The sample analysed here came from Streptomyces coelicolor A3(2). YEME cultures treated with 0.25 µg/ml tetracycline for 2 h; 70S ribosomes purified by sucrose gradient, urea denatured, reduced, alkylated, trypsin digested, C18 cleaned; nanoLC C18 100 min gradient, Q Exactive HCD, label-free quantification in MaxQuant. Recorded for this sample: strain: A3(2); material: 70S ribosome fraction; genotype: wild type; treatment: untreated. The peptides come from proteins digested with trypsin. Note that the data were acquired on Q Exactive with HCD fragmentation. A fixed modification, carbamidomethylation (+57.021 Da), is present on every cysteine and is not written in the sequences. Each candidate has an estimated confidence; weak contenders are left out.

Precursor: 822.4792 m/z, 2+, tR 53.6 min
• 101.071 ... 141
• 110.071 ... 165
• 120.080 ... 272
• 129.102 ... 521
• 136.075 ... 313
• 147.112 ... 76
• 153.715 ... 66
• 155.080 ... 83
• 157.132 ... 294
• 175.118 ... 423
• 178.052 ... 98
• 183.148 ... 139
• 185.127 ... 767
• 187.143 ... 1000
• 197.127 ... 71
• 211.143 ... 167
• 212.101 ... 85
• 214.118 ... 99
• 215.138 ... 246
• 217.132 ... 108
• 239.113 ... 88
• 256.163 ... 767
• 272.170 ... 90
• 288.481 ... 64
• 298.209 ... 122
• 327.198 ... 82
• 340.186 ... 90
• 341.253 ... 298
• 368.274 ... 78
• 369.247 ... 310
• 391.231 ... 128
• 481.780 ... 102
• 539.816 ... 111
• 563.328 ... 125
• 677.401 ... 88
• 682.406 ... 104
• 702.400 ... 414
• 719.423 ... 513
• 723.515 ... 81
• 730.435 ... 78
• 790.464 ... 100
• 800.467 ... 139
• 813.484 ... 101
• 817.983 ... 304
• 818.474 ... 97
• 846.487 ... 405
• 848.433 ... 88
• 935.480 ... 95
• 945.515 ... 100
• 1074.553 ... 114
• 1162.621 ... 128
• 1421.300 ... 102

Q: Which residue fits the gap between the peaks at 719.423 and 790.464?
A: Delta = 71.041; match: alanine (A) (residue mass 71.037).

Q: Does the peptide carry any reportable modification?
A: Nope.

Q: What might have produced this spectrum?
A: LAALLAEATAPPPRPR, 0.99

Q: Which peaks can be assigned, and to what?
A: 157.132 -> a_2, 175.118 -> y_1, 185.127 -> b_2, 256.163 -> b_3, 272.170 -> y_2, 298.209 -> internal-ALL, 341.253 -> a_4, 369.247 -> b_4, 481.780 -> y_9 2+, 682.406 -> b_7, 702.400 -> y_6-NH3, 719.423 -> y_6, 790.464 -> y_7, 813.484 -> parent-H2O 2+, 945.515 -> y_9-NH3, 1074.553 -> y_10-NH3, 1162.621 -> y_11

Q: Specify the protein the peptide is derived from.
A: Prokaryotic-type class I peptide chain release factors domain-containing protein (SCO4278, Q9KXW3), residues 97 to 112.